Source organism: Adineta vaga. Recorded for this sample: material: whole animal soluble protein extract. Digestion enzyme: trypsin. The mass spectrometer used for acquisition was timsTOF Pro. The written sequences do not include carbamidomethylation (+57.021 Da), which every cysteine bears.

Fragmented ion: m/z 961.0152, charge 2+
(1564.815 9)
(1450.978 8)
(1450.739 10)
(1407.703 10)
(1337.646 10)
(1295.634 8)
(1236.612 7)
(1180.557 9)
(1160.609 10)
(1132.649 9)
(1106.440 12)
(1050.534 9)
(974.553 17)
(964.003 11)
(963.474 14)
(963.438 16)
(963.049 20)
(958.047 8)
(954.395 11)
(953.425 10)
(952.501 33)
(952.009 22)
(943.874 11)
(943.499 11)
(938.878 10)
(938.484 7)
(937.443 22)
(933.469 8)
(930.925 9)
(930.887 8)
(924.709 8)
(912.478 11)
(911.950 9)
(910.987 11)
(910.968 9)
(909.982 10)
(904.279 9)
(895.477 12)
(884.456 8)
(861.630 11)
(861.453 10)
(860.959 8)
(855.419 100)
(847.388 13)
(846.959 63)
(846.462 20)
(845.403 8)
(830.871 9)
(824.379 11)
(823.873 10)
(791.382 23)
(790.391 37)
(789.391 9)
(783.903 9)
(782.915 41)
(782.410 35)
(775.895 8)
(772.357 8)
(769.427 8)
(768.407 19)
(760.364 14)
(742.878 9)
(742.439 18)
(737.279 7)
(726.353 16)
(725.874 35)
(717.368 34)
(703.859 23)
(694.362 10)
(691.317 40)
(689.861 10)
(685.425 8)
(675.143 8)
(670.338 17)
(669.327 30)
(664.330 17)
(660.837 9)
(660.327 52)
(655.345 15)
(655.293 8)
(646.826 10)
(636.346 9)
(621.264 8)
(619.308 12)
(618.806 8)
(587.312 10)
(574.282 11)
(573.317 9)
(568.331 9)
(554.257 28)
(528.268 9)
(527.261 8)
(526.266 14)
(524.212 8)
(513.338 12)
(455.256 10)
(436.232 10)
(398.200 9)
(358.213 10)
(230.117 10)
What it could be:
1. SLSEHHVFLEGTLLKPN: near certain, 99%
Molecular formula: C87H137N23O26; Monoisotopic mass: 1920.0105 Da; Error: +2.8 ppm; Backbone bonds with an ion: 12 of 16; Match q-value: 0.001; Measured neutral mass: 1920.016 Da
Fragment assignments: {"230.117": "y2", "358.213": "y3", "685.425": "y6", "742.439": "y7", "860.959": "y15²⁺", "554.257": "b5", "691.317": "b6", "790.391": "b7", "937.443": "b8", "1050.534": "b9", "1236.612": "b11", "618.806": "b11²⁺", "1337.646": "b12", "669.327": "b12²⁺", "1450.739": "b13", "725.874": "b13²⁺", "782.410": "b14²⁺", "846.462": "b15²⁺", "660.327": "b12-H2O²⁺", "526.266": "a5", "952.009": "p-H2O²⁺", "952.501": "p-NH3²⁺", "619.308": "b11²⁺ iso1", "782.915": "b14²⁺ iso1"}